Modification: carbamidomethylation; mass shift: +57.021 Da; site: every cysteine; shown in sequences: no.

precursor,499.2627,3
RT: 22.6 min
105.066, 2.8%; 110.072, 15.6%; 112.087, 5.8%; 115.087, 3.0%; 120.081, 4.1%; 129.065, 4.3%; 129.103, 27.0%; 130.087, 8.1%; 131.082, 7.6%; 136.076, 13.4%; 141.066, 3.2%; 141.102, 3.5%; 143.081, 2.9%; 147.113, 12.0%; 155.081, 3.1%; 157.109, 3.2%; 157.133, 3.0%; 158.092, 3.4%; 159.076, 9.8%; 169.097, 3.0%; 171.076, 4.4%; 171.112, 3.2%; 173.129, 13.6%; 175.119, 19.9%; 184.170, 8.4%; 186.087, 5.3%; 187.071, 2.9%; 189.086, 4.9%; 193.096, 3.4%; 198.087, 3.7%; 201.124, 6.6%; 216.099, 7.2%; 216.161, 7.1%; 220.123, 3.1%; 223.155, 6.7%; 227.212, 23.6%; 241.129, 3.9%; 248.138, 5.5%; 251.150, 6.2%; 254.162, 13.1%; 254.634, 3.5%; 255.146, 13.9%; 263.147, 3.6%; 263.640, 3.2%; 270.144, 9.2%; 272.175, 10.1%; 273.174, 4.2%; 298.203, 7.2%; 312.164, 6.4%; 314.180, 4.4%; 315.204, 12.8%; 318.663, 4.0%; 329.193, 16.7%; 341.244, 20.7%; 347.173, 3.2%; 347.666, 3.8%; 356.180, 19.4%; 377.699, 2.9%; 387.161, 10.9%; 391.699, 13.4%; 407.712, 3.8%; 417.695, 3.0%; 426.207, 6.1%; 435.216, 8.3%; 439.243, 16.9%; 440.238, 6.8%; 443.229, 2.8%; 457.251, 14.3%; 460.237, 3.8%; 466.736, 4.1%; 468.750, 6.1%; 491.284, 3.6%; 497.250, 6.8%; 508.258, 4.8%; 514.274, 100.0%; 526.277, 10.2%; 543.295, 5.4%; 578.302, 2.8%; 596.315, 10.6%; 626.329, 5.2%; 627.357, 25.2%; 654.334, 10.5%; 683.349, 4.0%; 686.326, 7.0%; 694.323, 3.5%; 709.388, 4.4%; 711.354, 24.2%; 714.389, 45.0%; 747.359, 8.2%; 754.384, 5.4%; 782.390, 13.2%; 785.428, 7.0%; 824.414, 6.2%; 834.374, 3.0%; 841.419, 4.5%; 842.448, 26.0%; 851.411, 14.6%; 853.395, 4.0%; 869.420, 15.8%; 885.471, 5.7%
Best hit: RPGQSQGASLGQGPR (prob. 0.99)
Modified residues: none
Monoisotopic mass: 1494.7651 Da
Mass error: +0.8 ppm
Share of listed intensity explained: 62%
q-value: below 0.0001
Protein: Coatomer subunit alpha (CPC23, D8LL95)
Protein positions: 362-376
Protein's organism: Ectocarpus siliculosus
Observed mass: 1494.766 Da
Matched peaks:
R-NH3 immonium	112.087
internal-GA	129.065
internal-AS-CO	131.082
internal-AS-H2O	141.066
internal-PG	155.081
y1-H2O	157.109
y1-NH3	158.092
internal-AS	159.076
internal-LG	171.112
internal-SL-CO	173.129
y1	175.119
internal-GQ	186.087
internal-QS-H2O	198.087
internal-SL	201.124
internal-QS	216.099
b4++	220.123
b2	254.162
b5-H2O++	254.634
y2-NH3	255.146
b5++	263.640
y2	272.175
y3-NH3	312.164
y6++	314.180
b6-H2O++	318.663
y3	329.193
b7-H2O++	347.173
b7-NH3++	347.666
b7++	356.180
b8++	391.699
b9-H2O++	426.207
b9++	435.216
b4	439.243
y4	457.251
y5-NH3	497.250
b5-H2O	508.258
y5	514.274
b5	526.277
y6	627.357
b6	654.334
b7-NH3	694.323
b7	711.354
y7	714.389
b8	782.390
y8	785.428
y9	842.448
b9-H2O	851.411
b9	869.420

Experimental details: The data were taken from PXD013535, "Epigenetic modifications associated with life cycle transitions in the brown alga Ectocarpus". The specimen is from Ectocarpus siliculosus. Recorded for this sample: strain: Ec32; material: histones from isolated nuclei; extract: acid-extracted histones, SDS-PAGE gel band, protease digest. Digestion: trypsin. Fragmentation by HCD; spectra measured on Q Exactive HF-X.